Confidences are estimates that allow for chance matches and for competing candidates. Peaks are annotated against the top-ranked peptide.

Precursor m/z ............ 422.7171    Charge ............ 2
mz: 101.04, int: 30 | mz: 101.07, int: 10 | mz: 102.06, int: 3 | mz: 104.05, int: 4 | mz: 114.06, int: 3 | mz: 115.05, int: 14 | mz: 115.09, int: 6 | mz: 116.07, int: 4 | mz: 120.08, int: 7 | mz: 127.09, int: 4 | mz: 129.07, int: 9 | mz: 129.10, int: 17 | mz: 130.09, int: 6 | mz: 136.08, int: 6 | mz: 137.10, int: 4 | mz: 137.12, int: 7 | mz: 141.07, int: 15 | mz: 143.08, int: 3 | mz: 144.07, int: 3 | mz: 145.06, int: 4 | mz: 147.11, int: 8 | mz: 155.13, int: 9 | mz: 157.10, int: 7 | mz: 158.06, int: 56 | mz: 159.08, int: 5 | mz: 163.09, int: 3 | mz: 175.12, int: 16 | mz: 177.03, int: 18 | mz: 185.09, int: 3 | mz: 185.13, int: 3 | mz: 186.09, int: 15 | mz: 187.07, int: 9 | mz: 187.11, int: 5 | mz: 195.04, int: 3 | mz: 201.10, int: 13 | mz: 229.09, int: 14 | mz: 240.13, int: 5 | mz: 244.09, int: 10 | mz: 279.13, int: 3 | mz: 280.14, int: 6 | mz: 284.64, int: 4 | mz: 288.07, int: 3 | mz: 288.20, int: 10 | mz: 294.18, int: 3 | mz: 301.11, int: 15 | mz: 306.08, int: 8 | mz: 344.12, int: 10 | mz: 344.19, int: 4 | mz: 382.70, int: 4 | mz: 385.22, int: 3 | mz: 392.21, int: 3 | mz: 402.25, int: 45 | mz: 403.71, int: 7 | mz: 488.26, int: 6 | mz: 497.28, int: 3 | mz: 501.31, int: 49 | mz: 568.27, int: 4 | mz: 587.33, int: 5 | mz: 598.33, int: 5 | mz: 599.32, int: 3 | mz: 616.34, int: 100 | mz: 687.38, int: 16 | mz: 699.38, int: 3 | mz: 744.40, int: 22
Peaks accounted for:
- 175.12: y1
- 288.20: y2
- 402.25: y3
- 501.31: y4
- 616.34: y5
- 687.38: y6
- 344.19: y6++
- 744.40: y7
- 101.04: b1
- 158.06: b2
- 229.09: b3
- 344.12: b4
- 385.22: y3-NH3
- 598.33: y5-H2O
- 599.32: y5-NH3
- 201.10: a3
- 101.07: int(GA-CO)
- 129.07: int(GA)
- 159.08: int(AD-CO)
- 187.07: int(AD)
- 244.09: int(GAD)
Assignment: [Carbamyl]-GGADVNIR (0.99)
Modified residues: carbamylation on the N-terminus
Molecular formula: C33H57N13O13
Calculated mass: 843.4199 Da
Explained intensity: 62%
Cleavages seen: 7 of 7
Organism: Homo sapiens

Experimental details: This one is from Homo sapiens. Experimental condition: material: cells; strain: 143B.TK- and its rho0 derivative (mixed); method: SILAC labelling, Q Exactive; silac mix: rho0 cells versus parental 143B.TK- cells. Proteolytic enzyme: trypsin. Fragmentation = HCD.